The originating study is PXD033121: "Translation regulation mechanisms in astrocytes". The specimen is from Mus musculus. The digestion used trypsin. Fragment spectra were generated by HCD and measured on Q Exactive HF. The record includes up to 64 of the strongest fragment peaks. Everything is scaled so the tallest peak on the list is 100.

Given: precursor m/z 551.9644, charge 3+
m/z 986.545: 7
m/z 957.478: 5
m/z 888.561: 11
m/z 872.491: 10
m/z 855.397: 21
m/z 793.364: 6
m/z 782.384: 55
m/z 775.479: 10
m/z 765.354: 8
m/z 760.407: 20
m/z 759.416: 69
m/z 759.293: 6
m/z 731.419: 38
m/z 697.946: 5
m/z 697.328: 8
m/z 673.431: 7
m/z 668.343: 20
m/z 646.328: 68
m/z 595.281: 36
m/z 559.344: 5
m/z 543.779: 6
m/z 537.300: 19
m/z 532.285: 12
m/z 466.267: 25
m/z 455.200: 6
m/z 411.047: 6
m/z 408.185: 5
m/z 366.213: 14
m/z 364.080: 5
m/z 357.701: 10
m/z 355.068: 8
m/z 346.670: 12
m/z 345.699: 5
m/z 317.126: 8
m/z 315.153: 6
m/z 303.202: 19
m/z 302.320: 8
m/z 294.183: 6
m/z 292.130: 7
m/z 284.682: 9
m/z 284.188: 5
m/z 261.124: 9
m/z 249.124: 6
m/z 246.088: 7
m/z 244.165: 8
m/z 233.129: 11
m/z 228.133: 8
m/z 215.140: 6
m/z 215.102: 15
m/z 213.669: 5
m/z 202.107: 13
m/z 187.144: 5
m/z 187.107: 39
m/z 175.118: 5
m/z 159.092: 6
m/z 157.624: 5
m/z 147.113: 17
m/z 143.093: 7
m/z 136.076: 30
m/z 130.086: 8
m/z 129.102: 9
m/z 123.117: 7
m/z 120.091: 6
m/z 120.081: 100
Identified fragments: 120.08 -> imm(F), 129.10 -> y_1-18, 130.09 -> y_1-17, 136.08 -> imm(Y), 147.11 -> y_1, 228.13 -> int(NL), 246.09 -> int(NM), 292.13 -> int(AYG), 303.20 -> y_3, 315.15 -> b_5-17^2, 317.13 -> int(NMA), 466.27 -> y_4, 532.29 -> b_4, 537.30 -> y_5, 646.33 -> b_5, 668.34 -> y_6, 731.42 -> a_6, 759.42 -> b_6, 765.35 -> y_7-17, 782.38 -> y_7, 872.49 -> b_7, 986.55 -> b_8
Proposed sequence: FRLDNLLNMAYGVK
Reliability: secure
Elemental formula: C75H120N20O20S; Monoisotopic mass: 1652.8708 Da; Mass error: +0.3 ppm; Residues whose order the peaks leave open: F1-D4, G12-V13